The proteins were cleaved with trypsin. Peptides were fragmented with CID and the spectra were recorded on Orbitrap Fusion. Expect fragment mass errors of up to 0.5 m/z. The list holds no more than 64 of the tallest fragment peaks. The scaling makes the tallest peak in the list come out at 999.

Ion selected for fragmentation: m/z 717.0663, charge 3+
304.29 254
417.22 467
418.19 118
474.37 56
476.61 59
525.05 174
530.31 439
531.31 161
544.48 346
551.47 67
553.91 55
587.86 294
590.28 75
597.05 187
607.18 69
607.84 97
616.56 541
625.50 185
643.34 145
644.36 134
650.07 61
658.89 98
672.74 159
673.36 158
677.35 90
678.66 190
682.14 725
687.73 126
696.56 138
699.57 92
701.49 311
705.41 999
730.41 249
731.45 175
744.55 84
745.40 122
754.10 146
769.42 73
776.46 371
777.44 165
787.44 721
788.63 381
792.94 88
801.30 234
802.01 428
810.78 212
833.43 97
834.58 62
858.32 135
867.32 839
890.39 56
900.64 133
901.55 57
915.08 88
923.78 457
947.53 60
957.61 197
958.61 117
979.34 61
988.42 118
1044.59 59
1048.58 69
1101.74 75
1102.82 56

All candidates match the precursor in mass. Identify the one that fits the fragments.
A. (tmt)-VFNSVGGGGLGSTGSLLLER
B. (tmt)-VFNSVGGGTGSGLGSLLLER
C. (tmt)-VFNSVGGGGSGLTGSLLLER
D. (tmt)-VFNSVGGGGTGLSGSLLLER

The answer is B, (tmt)-VFNSVGGGTGSGLGSLLLER. Match counts for b and y ions: 15 for A, 21 for B, 15 for C and 16 for D.

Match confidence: 99%
Ions assigned:
304.29  y2+
417.22  y3+
418.19  y3+ M+1
530.31  y4+
531.31  y4+ M+1
544.48  b10-H2O++
551.47  y11++
587.86  b11-H2O++
590.28  b3+
597.05  b11++
616.56  b12-H2O++
625.50  b12++
643.34  y5+
650.07  y14-H2O++
658.89  y14++
677.35  b4+
682.14  b13++
687.73  y15++
701.49  b14-H2O++
730.41  y6+
754.10  b15++
769.42  y7-H2O+
776.46  b5+
777.44  b5+ M+1
787.44  y7+
788.63  y7+ M+1
833.43  b6+
834.58  b6+ M+1
867.32  b17++
890.39  b7+
900.64  y8+
901.55  y8+ M+1
923.78  b18++
947.53  b8+
957.61  y9+
958.61  y9+ M+1
1044.59  y10+
1048.58  b9+
1101.74  y11+
1102.82  y11+ M+1